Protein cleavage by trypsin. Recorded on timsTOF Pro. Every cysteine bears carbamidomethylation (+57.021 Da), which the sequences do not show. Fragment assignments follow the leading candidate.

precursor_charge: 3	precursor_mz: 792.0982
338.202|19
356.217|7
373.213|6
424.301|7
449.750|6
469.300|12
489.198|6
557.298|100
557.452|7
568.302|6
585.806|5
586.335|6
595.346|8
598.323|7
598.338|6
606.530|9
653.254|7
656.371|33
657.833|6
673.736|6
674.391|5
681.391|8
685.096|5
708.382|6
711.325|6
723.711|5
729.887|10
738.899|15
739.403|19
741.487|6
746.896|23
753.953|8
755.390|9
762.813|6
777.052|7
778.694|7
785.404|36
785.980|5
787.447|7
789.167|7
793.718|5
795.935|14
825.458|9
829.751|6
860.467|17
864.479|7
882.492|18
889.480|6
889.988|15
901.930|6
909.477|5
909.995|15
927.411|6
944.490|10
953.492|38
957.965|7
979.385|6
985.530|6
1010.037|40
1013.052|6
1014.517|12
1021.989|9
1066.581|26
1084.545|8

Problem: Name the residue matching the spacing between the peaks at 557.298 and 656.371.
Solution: They sit 99.073 apart, and that matches valine (V) (residue mass 99.068).

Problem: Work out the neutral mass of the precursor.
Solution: The expression (m/z − 1.00728) × 3 evaluates to 2373.273 Da.

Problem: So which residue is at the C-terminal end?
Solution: It is arginine (R).

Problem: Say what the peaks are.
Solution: 557.298 (y5), 1010.037 (y18(2+)), 953.492 (y17(2+)), 785.404 (y7), 656.371 (y6), 1066.581 (y19(2+)), 746.896 (y14(2+)), 739.403 (b13(2+) 13C), 338.202 (b3-18), 882.492 (b7), 738.899 (b13(2+)), 469.300 (b4), 729.887 (b13-18(2+)), 944.490 (y17-18(2+)), 1084.545 (y10), 681.391 (b12(2+)), 595.346 (b10(2+)), 356.217 (b3), 864.479 (b7-18), 373.213 (y3), 708.382 (b6-18), 598.338 (b5), 586.335 (b10-18(2+)), 449.750 (y8(2+)), 909.477 (b16(2+))

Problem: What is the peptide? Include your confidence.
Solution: ELLLEQRPPITADLEVPSPTR
P(correct): 99%

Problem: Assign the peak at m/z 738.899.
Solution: What appears at m/z 738.899 is b13(2+), namely the first 13 residues (ELLLEQRPPITAD), charge 2+.

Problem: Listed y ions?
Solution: y3, y5, y6, y7, y8, y10, y14, y17, y18 and y19.

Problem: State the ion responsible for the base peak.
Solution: The signal at m/z 557.298 corresponds to y5, namely the last 5 residues (PSPTR), charge 1+.

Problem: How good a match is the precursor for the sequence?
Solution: The error is -7.4 ppm relative to the theoretical m/z of 792.1041.